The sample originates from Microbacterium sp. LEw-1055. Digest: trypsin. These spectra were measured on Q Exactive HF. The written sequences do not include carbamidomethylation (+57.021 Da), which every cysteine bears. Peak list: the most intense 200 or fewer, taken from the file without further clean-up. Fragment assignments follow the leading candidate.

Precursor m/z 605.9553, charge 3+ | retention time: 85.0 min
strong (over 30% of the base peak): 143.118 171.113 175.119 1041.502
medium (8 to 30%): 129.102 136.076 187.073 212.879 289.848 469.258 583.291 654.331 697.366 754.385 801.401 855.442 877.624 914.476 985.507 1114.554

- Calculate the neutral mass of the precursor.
  Evaluating 3 × (m/z − 1.00728) gives 1814.844 Da.

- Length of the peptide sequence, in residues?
  Its length is 17 residues.

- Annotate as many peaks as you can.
  175.119: y1
583.291: y5
654.331: y6
801.401: y7
914.476: y8
985.507: y9
1114.554: y10
171.113: b2
143.118: a2

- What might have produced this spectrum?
  LGDDSDVEALFAAAHER
Match probability: 99%
Other contenders: none in contention

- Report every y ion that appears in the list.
  y1, y5, y6, y7, y8, y9 and y10.

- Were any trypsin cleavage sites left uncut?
  No missed sites.

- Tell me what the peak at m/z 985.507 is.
  The peak at m/z 985.507 is the ion y9, which here means the last 9 residues (ALFAAAHER), charge 1+.

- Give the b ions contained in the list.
  b2.